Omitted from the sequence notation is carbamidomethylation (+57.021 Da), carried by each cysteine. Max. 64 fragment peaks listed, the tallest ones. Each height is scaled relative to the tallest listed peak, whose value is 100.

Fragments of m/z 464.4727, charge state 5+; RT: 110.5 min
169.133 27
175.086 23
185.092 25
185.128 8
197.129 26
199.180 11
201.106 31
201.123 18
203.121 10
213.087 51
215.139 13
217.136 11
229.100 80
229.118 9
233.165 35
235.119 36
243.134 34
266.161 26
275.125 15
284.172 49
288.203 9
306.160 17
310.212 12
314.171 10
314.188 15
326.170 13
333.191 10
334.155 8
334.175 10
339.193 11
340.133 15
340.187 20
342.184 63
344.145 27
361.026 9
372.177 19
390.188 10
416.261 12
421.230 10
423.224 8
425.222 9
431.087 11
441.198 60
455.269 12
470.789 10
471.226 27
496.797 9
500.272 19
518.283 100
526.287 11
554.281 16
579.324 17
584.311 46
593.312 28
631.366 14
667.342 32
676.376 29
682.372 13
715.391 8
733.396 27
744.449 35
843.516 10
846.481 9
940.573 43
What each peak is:
* 518.283 = y4
* 342.184 = int. PMI
* 441.198 = int. PDLD
* 284.172 = y2
* 584.311 = b5
* 940.573 = y8
* 744.449 = y6
* 243.134 = b2
* 471.226 = b4
* 344.145 = int. DLD
* 266.161 = y2-H2O
* 340.187 = b3
* 500.272 = y4-H2O
* 372.177 = int. PHH
* 554.281 = int. PDLDL
* 631.366 = y5
* 326.170 = int. LPD
* 215.139 = a2
* 682.372 = int. PDLDLK
* 455.269 = int. PMIL
* 310.212 = int. PVL
* 470.789 = y8++
* 421.230 = y3
* 843.516 = y7
Peptide: IEPMILPDLDLKPVLIPHHK
Posterior probability: 99%
Runners-up: none
Chemical formula: C109H180N26O27S
Monoisotopic mass: 2317.3232 Da
Error: +1.7 ppm
Explained intensity: 48%
Source protein: SEC23 interacting protein (sec23ip, A0A8C4E8B8)
Location: 805-824
Measured neutral mass: 2317.327 Da
Residues the ladder does not order: I1-E2, L6-K12, H19-K20

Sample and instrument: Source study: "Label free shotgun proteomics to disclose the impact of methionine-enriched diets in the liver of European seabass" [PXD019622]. The material is from Dicentrarchus labrax. Sample conditions: material: liver; time: 85 days of feeding. Protease: trypsin. Run on Q Exactive.